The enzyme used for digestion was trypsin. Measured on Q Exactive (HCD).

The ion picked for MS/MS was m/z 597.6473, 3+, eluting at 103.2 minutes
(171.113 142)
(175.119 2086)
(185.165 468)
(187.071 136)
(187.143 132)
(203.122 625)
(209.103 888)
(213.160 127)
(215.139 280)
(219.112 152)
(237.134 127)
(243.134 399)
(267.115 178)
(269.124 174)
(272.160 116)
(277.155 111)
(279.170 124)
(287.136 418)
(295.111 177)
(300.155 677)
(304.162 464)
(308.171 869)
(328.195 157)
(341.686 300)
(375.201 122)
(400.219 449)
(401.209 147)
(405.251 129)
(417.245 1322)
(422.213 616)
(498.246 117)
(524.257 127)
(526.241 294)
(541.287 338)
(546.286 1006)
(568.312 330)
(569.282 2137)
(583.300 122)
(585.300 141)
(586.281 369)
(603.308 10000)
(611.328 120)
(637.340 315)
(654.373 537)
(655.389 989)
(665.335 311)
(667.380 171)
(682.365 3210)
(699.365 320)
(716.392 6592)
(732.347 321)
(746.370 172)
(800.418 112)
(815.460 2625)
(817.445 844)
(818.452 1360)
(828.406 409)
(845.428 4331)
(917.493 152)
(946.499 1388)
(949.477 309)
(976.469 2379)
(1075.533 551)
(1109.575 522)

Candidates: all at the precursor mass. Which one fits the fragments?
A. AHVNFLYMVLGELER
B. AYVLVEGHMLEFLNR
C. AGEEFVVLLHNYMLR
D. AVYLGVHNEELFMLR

Final answer: A, AHVNFLYMVLGELER.

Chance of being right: 0.99
Annotation: {"y1": 175.119, "y2": 304.162, "y3": 417.245, "y4": 546.286, "y5": 603.308, "y6": 716.392, "y7": 815.460, "y8": 946.499, "b2": 209.103, "b3": 308.171, "b4": 422.213, "b5": 569.282, "b6": 682.365, "b6^2+": 341.686, "b7": 845.428, "b8": 976.469, "b9": 1075.533, "y2-NH3": 287.136, "y3-NH3": 400.219, "y5-H2O": 585.300, "y5-NH3": 586.281, "y6-NH3": 699.365, "b6-NH3": 665.335, "b7-NH3": 828.406, "a5": 541.287, "a6": 654.373, "int LG": 171.113, "int VL-CO": 185.165, "int GE": 187.071, "int VL": 213.160, "int EL-CO": 215.139, "int HV": 237.134, "int EL": 243.134, "int YM-CO": 267.115, "int LY": 277.155, "int YM": 295.111, "int LGE": 300.155, "int NFL": 375.201, "int HVNF": 498.246}